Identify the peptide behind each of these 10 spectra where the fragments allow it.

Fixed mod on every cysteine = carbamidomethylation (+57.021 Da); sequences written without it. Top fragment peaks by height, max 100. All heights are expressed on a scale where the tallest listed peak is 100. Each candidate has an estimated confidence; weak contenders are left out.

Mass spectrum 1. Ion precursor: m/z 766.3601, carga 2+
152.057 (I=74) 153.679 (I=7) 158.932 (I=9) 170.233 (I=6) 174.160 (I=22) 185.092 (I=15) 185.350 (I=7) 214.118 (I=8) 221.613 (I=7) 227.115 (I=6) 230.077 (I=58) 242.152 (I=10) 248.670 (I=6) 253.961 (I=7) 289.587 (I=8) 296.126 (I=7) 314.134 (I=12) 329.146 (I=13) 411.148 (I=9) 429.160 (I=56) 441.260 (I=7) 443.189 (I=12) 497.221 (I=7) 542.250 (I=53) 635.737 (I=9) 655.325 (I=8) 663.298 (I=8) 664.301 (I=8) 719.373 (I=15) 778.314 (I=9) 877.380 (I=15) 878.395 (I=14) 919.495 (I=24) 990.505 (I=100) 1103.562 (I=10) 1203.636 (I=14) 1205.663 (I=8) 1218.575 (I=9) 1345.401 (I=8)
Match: DPTDIIVDSGEENK, 90%
Elemental formula: C63H102N16O28 | Theoretical neutral mass: 1530.7049 Da | Backbone bonds with an ion: 6 of 13 | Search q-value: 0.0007 | Organism: Caenorhabditis elegans
Peak assignments: 429.160 [b4] | 542.250 [b5] | 185.092 [a2] | 877.380 [y8] | 314.134 [b3] | 1103.562 [y10] | 778.314 [y7] | 411.148 [b4-H2O] | 1218.575 [y11] | 655.325 [b6] | 663.298 [y6] | 296.126 [b3-H2O]

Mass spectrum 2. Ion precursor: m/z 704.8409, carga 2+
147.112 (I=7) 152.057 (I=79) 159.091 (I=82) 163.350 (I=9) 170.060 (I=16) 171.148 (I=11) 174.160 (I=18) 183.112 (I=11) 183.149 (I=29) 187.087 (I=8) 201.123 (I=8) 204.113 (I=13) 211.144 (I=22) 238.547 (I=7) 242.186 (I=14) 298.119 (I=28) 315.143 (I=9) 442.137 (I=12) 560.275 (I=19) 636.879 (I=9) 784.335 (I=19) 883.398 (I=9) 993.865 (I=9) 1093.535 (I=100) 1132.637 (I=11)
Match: WQPLVANCEYK picked at isotope +1, 90%
Elemental formula: C64H94N16O18S | Theoretical neutral mass: 1406.6653 Da | Backbone bonds with an ion: 4 of 10 | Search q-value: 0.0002 | Organism: Caenorhabditis elegans
Peak assignments: 1093.535 [y9] | 159.091 [imm(W)] | 183.149 [PL-CO internal] | 298.119 [b2-NH3] | 211.144 [PL internal] | 784.335 [y6] | 315.143 [b2] | 883.398 [y7] | 147.112 [y1]

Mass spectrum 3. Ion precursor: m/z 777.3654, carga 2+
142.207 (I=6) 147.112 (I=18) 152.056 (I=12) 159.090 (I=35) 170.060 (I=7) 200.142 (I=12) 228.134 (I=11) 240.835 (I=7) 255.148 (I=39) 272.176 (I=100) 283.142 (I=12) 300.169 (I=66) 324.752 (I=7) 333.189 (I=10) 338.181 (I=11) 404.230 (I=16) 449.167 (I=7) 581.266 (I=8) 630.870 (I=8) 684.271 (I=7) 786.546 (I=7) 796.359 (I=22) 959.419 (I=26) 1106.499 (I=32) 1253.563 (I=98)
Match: WLFFYSQNEYR picked at isotope +1, 99%
Elemental formula: C76H97N17O19 | Theoretical neutral mass: 1551.7147 Da | Backbone bonds with an ion: 6 of 10 | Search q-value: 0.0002 | Organism: Caenorhabditis elegans
Peak assignments: 272.176 [a2] | 1253.563 [y9] | 300.169 [b2] | 159.090 [imm(W)] | 1106.499 [y8] | 959.419 [y7] | 796.359 [y6] | 338.181 [y2] | 581.266 [y4]

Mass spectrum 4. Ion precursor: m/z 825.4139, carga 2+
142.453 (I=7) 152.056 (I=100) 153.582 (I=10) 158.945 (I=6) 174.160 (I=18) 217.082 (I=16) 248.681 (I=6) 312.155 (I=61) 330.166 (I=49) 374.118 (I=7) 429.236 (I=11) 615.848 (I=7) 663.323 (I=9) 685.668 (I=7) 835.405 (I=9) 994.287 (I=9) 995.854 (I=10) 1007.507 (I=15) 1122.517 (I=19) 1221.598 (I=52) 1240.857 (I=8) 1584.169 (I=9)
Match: DTLVVDTATAAATSGEK, 90%
Elemental formula: C68H116N18O29 | Theoretical neutral mass: 1648.8156 Da | Backbone bonds with an ion: 7 of 16 | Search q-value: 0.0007 | Organism: Caenorhabditis elegans | Cleavage: one end was not made by the enzyme
Peak assignments: 312.155 [b3-H2O] | 1221.598 [y13] | 330.166 [b3] | 1122.517 [y12] | 217.082 [b2] | 1007.507 [y11] | 429.236 [b4] | 835.405 [y9] | 663.323 [y7]

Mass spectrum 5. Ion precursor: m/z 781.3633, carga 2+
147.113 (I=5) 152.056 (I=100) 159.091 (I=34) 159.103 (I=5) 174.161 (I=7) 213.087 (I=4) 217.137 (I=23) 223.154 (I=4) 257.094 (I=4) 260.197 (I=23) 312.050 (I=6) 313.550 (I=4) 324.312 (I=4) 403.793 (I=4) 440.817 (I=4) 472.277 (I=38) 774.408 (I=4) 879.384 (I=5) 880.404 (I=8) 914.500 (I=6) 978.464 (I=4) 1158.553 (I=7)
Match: WSEEDSQNLPDIK picked at isotope +1, 90%
Elemental formula: C67H101N17O26 | Theoretical neutral mass: 1559.7104 Da | Backbone bonds with an ion: 4 of 12 | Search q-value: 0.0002 | Organism: Caenorhabditis elegans
Peak assignments: 472.277 [y4] | 159.091 [imm(W)] | 260.197 [y2] | 914.500 [y8] | 147.113 [y1]

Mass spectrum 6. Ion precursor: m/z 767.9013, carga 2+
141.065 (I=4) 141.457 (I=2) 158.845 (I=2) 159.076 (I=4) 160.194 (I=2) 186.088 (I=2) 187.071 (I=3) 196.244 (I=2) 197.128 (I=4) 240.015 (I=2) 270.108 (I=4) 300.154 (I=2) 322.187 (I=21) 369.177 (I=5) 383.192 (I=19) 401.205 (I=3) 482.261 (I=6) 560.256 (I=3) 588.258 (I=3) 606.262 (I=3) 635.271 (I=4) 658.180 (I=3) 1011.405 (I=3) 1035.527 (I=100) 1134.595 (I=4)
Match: N(deam)AITVPMSALVDFR, 85%
Elemental formula: C68H111N17O21S | Theoretical neutral mass: 1533.7861 Da | Backbone bonds with an ion: 5 of 13 | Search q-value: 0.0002 | Organism: Caenorhabditis elegans
Peak assignments: 1035.527 [y9] | 322.187 [y2] | 383.192 [b4-H2O] | 482.261 [b5-H2O] | 1134.595 [y10] | 197.128 [VP internal] | 159.076 [a2] | 401.205 [b4] | 187.071 [b2] | 300.154 [b3]

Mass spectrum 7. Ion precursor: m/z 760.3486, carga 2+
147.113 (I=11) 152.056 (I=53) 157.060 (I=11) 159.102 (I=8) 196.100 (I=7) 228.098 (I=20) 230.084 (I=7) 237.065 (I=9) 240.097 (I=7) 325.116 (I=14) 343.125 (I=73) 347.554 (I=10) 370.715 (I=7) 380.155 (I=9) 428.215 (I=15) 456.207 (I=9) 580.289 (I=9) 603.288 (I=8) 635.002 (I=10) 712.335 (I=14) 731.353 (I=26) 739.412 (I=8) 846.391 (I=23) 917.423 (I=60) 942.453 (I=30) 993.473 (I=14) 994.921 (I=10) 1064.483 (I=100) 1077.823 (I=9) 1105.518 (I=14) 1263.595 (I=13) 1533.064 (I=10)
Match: (fo)-QADIFADSQHFGR, 90%
Elemental formula: C66H94N20O22 | Theoretical neutral mass: 1518.6852 Da | Backbone bonds with an ion: 7 of 12 | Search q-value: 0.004 | Organism: Caenorhabditis elegans
Peak assignments: 1064.483 [y9] | 343.125 [b3] | 917.423 [y8] | 731.353 [y6] | 846.391 [y7] | 228.098 [b2] | 428.215 [a4] | 325.116 [b3-H2O] | 157.060 [b1] | 580.289 [y10-H2O^2] | 456.207 [b4] | 603.288 [b5]

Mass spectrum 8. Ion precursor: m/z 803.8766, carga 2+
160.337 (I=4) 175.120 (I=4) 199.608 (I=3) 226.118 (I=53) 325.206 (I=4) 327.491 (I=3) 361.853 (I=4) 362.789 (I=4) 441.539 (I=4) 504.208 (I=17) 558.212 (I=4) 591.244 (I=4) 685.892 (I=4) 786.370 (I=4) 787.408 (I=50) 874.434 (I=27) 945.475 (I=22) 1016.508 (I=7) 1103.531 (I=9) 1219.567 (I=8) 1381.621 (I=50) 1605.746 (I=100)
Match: PQYDSAASPGSSVAGGR, 90%
Elemental formula: C66H103N21O26 | Theoretical neutral mass: 1605.7383 Da | Backbone bonds with an ion: 7 of 16 | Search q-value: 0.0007 | Organism: Caenorhabditis elegans
Peak assignments: 226.118 [b2] | 1381.621 [y15] | 787.408 [y9] | 874.434 [y10] | 945.475 [y11] | 504.208 [b4] | 1103.531 [y13] | 1016.508 [y12] | 591.244 [b5] | 175.120 [y1]

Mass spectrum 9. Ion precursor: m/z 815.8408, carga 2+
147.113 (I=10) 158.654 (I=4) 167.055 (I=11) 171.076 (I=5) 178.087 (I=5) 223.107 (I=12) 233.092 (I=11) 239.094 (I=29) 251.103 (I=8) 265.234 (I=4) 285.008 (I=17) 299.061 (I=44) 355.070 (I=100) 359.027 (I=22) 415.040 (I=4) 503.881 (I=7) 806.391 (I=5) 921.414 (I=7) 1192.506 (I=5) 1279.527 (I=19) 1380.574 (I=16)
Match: YSTSD(-h2o)SSDSSENELK, 25%; else YSTSDS(-h2o)SDSSENELK, 5%; else YSTSDSS(-h2o)DSSENELK, 5%
Positional isomers that this scan does not fully resolve.
Peak assignments under the best match: 1279.527 [y12] | 1380.574 [y13] | 223.107 [a2] | 233.092 [b2-H2O] | 147.113 [y1] | 251.103 [b2] | 921.414 [y8] | 1192.506 [y11] | 806.391 [y7]

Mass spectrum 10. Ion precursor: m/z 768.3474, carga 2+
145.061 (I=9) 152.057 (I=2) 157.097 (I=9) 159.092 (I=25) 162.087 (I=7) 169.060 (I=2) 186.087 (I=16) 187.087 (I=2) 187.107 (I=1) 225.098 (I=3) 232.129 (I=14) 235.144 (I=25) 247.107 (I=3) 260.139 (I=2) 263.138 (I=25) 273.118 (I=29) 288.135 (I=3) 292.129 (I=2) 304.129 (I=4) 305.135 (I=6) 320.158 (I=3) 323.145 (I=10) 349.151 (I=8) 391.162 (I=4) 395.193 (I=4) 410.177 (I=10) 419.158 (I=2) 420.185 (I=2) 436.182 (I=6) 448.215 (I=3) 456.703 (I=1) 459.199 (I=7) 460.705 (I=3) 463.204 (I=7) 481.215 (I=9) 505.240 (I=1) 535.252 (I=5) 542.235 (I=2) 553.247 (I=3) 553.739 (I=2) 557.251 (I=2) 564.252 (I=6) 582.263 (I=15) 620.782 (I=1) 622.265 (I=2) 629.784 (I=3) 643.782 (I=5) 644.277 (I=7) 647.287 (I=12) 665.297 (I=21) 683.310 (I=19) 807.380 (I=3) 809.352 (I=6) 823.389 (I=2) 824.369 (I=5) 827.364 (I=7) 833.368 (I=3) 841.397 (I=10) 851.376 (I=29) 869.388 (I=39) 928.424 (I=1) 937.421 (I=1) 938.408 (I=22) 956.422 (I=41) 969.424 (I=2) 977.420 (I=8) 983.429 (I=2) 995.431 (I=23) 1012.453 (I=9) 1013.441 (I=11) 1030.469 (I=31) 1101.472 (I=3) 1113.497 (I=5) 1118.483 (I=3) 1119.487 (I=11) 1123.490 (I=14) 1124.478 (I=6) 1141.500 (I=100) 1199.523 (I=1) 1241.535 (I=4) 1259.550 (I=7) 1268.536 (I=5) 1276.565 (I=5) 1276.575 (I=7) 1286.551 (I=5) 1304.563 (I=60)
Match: no peptide assigned

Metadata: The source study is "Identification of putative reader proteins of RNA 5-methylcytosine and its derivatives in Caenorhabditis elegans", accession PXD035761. The sample is from Caenorhabditis elegans. The protease used was trypsin. Acquisition was done on Q Exactive. Fragment m/z values are singly charged equivalents where a charge could be assigned, and as recorded otherwise.